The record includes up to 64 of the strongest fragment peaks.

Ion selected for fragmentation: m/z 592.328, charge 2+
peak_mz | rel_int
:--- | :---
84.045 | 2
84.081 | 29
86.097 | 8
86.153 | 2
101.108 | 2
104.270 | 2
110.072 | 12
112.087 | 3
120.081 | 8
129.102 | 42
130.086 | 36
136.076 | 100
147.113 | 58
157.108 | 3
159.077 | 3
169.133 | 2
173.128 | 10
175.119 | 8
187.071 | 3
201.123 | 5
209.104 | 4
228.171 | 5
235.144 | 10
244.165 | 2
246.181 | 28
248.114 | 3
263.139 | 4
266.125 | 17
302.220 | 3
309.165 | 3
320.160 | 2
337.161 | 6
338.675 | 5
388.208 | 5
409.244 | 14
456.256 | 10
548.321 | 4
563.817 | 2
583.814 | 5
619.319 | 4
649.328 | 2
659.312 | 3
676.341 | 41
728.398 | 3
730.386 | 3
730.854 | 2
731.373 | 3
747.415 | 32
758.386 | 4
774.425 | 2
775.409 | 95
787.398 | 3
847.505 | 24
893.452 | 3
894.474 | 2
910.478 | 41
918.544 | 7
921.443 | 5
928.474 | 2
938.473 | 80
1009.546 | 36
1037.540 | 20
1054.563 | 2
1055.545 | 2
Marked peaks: 147.11: y(1)+ | 246.18: y(2)+ | 409.24: y(3)+ | 728.40: y(6)+ | 928.47: y(8)+ | 456.26: b(4)+ | 619.32: b(5)+ | 676.34: b(6)+ | 338.68: b(6)++ | 775.41: b(7)+ | 388.21: b(7)++ | 938.47: b(8)+ | 1037.54: b(9)+ | 129.10: y(1)-H2O+ | 130.09: y(1)-NH3+ | 228.17: y(2)-H2O+ | 659.31: b(6)-NH3+ | 758.39: b(7)-NH3+ | 921.44: b(8)-NH3+ | 747.42: a(7)+ | 910.48: a(8)+ | 1009.55: a(9)+ | 583.81: p-NH3++ | 235.14: int(VY-CO) | 263.14: int(VY) | 320.16: int(YGV) | 84.05: immonium E-H2O | 84.08: immonium K-NH3 | 101.11: immonium K | 112.09: immonium R-NH3 | 136.08: immonium Y
Peptide matches:
  RVAEYGVYVK | high
Modified residues: none | Elemental formula: C55H86N14O15 | Calculated monoisotopic mass: 1182.6397 Da | Share of listed intensity explained: 82% | Cleavage: one end was not made by the enzyme | Order not shown by the fragments: R1-V2, A3-E4

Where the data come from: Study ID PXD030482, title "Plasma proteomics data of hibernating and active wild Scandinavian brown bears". Organism: Ursus arctos arctos. The protease here was trypsin. The mass spectrometer used was Q Exactive HF, with HCD as the fragmentation method.